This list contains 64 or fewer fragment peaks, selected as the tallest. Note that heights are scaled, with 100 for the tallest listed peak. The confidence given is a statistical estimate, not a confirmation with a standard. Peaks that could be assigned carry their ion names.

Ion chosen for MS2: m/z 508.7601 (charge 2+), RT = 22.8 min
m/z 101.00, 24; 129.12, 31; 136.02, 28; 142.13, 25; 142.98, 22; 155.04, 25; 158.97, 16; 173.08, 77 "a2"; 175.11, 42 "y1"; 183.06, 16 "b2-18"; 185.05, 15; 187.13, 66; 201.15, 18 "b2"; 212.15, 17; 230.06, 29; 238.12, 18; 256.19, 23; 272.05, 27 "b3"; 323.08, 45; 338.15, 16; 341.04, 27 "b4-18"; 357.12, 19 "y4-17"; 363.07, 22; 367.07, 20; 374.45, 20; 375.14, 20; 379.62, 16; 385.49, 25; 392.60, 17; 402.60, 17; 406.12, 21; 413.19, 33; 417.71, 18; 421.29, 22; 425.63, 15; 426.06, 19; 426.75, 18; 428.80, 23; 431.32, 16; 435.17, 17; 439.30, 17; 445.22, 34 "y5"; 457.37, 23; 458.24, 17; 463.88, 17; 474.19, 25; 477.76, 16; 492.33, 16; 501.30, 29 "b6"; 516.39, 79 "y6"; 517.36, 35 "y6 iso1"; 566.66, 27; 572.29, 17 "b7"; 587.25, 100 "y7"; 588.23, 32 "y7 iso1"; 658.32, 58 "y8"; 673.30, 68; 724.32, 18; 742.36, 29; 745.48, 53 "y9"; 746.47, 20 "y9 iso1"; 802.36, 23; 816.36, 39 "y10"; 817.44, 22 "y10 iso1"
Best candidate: EAASAAAAAAGR
Match confidence: near certain, 99%
Formula: C40H69N15O16 | Calculated monoisotopic mass: 1015.5047 Da | Mass error: +1.0 ppm | Cleavages seen: 7 of 11 | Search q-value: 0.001 | Organism: Chlamydomonas reinhardtii | Neutral mass: 1015.506 Da | Order not fixed by the main ion series: E1-A2, A8-G11

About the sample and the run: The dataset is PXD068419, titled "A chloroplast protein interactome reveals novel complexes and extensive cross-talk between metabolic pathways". The origin of the sample is Chlamydomonas reinhardtii. The sample: material: cells; genotype: expressing Venus-3xFLAG-tagged chloroplast protein; treatment: anti-FLAG affinity purification; medium: TP medium, air bubbling, 150 umol photons m-2 s-1 light; extract: FLAG pull-down eluate, in-gel tryptic digest. The protease used was trypsin. The instrument used was Orbitrap Fusion Lumos. Expect fragment mass errors of up to 0.5 m/z.